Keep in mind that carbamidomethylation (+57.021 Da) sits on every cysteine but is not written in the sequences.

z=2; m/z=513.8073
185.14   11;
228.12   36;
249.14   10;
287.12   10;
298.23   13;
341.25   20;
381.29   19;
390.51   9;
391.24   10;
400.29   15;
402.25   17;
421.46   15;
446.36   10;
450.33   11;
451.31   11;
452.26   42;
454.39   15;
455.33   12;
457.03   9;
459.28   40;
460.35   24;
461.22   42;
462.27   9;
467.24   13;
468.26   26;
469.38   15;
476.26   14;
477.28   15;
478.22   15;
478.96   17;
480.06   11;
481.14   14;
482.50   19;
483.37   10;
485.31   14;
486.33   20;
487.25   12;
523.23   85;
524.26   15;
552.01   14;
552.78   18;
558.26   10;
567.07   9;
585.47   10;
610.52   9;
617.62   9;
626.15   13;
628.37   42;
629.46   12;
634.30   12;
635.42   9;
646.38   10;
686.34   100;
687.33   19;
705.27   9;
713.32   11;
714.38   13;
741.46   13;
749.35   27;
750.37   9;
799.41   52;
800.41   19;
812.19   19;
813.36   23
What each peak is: y3 +SLR[Label:13C(6)] (381.29), y4 +A (452.26), y5 +A (523.23), y6 +Y (686.34), y7 +L (799.41), b2 +LN (228.12), b3 +L (341.25), b6 +YAA (646.38), b5-NH3 (558.26), b6-H2O (628.37), y5 M+1 (524.26), b6-H2O M+1 (629.46), y6 M+1 (687.33), y7 M+1 (800.41)
Best hit: LNLYAASLR[Label:13C(6)]
Probability correct: 99%
Mods: a heavy SILAC label on R9
Molecular formula: C40[13C]6H77N13O13
Calculated monoisotopic mass: 1025.5965 Da
Intensity explained: 40%
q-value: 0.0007
Source protein: Golgi-specific brefeldin A-resistance guanine nucleotide exchange factor 1 (GBF1, Q92538)
Residues: 471-479
Taxon: Homo sapiens
Observed mass: 1025.600 Da

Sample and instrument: The sample was prepared from Homo sapiens. The sample: strain: RPE-1; material: cell lysate; extract: GFP nanotrap immunoprecipitation; silac channels: GFP (light), GFP-SNX3 (medium), GFP-SNX12 (heavy). The digest was prepared with trypsin. Data were collected with CID fragmentation on LTQ Orbitrap Velos. Fragment m/z values are accurate only to about 0.5.